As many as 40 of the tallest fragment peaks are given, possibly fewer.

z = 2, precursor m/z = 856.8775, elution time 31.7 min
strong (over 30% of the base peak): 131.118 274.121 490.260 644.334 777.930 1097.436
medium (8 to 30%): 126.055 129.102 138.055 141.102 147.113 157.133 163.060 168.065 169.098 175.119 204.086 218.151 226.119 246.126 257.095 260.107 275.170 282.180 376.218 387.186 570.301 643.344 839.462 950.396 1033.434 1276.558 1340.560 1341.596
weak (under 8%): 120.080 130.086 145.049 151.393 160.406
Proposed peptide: LC[+57.0215]VGSVM[+15.9949]NC[+57.0215]ADNTGAK
Confidence: high, 99%
Other contenders: -
Calculated mass: 1711.7328 Da
Precursor error: +4.5 ppm
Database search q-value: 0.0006
Protein's organism: Phaeocystis antarctica
Neutral mass: 1711.740 Da
Termini: one end was not made by the enzyme
Order taken from the database: L1-C2, G4-V6, N8-D11
Assigned peaks: 129.10 -> y1-H2O, 130.09 -> y1-NH3, 147.11 -> y1, 218.15 -> y2, 246.13 -> a2, 274.12 -> b2, 275.17 -> y3, 376.22 -> y4, 490.26 -> y5, 950.40 -> y9, 1033.43 -> y10-CH4SO, 1097.44 -> y10, 1276.56 -> y13-CH4SO, 1340.56 -> y13

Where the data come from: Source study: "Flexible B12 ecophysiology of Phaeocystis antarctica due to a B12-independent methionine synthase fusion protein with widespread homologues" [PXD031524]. The analysed material came from Phaeocystis antarctica. Proteolysis: trypsin. Data were collected on Q Exactive.